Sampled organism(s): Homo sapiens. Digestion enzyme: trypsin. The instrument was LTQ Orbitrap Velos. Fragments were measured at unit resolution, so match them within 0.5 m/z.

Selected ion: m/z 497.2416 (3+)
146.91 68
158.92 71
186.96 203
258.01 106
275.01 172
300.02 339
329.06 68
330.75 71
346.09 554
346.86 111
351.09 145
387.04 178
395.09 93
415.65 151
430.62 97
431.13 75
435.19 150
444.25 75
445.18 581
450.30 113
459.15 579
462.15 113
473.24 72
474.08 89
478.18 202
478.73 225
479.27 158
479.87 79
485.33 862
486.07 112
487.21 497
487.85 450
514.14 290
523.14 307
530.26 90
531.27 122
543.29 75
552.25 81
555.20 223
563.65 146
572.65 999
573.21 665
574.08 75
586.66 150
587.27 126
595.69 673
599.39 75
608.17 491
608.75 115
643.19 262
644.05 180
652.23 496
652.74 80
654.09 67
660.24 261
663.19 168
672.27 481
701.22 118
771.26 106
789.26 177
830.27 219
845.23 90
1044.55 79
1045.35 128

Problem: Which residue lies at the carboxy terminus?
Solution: Glutamine, symbol Q.

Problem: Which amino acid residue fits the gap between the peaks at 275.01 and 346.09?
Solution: Gap 71.08: alanine (A), residue mass 71.04.

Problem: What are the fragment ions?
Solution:
| m/z | ion |
|---|---|
| 146.91 | y1 +Q |
| 275.01 | y2 +Q |
| 346.09 | y3 +A |
| 445.18 | y4 +V |
| 660.24 | y6 +SQ |
| 789.26 | y7 +E |
| 186.96 | b2 +DA |
| 300.02 | b3 +L |
| 387.04 | b4 +S |
| 474.08 | b5 +S |
| 701.22 | b7 +VQ |
| 351.09 | b7^2 |
| 830.27 | b8 +E |
| 415.65 | b8^2 |
| 459.15 | b9^2 +S |
| 1045.35 | b10 +Q |
| 523.14 | b10^2 |
| 572.65 | b11^2 +V |
| 608.17 | b12^2 +A |
| 672.27 | b13^2 +Q |
| 258.01 | y2-17 |
| 329.06 | y3-17 |
| 643.19 | y6-17 |
| 771.26 | y7-18 |
| 543.29 | y10-18^2 |
| 514.14 | b10-18^2 |
| 563.65 | b11-18^2 |
| 599.39 | b12-18^2 |
| 663.19 | b13-18^2 |
| 158.92 | a2 |
| 450.30 | b9-18^2 or y8-18^2 |
| 555.20 | b6-18 or y5-18 |
| 573.21 | y5 or b6 |

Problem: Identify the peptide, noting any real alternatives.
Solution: DALSSVQESQVAQQ 98%

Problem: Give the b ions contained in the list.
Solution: b2, b3, b4, b5, b7, b8, b9, b10, b11, b12 and b13.

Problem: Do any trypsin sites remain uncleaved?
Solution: Zero missed sites.

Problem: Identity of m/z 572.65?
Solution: Ion b11^2 is the peak at m/z 572.65: the first 11 residues (DALSSVQESQV), charge 2+.